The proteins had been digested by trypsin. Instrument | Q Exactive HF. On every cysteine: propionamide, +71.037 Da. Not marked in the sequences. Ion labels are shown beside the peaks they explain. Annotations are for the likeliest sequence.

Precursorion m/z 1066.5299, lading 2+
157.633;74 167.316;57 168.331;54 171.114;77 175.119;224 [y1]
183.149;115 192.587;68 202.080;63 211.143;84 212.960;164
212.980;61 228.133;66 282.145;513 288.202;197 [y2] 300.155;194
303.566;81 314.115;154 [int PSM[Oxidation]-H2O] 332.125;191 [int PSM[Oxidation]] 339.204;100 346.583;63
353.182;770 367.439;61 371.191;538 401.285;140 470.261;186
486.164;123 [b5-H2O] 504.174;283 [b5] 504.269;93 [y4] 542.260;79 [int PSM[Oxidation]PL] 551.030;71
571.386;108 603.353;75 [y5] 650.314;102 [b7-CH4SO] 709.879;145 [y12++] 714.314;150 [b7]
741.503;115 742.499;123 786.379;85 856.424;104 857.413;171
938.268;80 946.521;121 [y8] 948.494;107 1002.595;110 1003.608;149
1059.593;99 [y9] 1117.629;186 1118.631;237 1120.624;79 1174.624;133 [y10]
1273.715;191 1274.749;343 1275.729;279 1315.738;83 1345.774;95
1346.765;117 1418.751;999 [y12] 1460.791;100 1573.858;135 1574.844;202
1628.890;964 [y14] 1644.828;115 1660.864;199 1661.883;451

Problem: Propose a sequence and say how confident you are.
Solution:
  GDPSM[Oxidation]PLPFDLTEIVSELR (99%)

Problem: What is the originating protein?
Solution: Alpha-ketoglutarate-dependent dioxygenase FTO (FTO, A0AAA9TZA6), residues 525 to 543.

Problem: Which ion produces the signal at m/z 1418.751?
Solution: m/z 1418.751: y12, the last 12 residues (PFDLTEIVSELR), charge 1+.

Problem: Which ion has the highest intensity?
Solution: Ion: y12. m/z: 1418.751. Corresponds to the last 12 residues (PFDLTEIVSELR), charge 1+.